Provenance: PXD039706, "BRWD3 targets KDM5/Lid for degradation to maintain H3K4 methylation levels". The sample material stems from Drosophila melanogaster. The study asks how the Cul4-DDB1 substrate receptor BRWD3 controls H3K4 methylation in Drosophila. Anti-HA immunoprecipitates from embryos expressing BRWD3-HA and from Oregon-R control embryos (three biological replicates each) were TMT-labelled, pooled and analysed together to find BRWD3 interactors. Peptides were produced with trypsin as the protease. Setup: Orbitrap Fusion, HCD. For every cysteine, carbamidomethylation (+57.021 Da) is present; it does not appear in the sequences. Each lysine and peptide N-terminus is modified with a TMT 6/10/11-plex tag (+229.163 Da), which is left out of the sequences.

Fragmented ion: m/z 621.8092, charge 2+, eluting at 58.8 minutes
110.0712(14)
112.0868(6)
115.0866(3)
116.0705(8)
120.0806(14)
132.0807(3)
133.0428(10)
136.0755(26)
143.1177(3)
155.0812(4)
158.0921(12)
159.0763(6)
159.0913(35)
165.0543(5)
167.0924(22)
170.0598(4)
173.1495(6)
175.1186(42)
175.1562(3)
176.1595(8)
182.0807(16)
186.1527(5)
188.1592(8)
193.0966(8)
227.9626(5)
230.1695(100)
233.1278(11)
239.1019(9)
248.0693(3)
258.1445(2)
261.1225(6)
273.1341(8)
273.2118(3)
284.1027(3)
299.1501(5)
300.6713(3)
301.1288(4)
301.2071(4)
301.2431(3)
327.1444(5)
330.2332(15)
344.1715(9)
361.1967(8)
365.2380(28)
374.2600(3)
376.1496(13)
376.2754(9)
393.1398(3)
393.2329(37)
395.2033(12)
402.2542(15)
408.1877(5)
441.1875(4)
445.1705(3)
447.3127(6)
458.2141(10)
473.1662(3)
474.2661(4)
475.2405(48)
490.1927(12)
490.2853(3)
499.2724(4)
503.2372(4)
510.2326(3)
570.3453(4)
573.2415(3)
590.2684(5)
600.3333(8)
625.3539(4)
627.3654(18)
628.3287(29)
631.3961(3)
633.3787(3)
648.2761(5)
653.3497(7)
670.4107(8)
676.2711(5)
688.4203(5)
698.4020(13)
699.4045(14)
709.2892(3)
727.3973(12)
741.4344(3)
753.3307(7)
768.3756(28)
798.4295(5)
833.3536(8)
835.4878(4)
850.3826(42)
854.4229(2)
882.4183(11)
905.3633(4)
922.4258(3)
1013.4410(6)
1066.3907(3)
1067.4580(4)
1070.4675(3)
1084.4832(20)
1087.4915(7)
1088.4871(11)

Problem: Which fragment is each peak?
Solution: immonium R-NH3 at 112.0868, immonium Y at 136.0755, y1-NH3 at 158.0921, immonium W at 159.0913, y1 at 175.1186, whole tag at 230.1695, y2-NH3 at 344.1715, y2 at 361.1967, a1 at 365.2380, int(PYD) at 376.1496, int(YDN) at 393.1398, b1 at 393.2329, y3-NH3 at 458.2141, y3 at 475.2405, int(PYDN) at 490.1927, b2 at 490.2853, y4-NH3 at 573.2415, y4 at 590.2684, a3 at 625.3539, b3 at 653.3497, int(PYDNW) at 676.2711, y5 at 753.3307, b4 at 768.3756, y6-NH3 at 833.3536, y6 at 850.3826, a5 at 854.4229, b5 at 882.4183

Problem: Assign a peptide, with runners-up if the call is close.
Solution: YPYDNWR
Reliability: 99%

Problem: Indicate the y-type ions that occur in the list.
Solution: y1, y2, y3, y4, y5 and y6.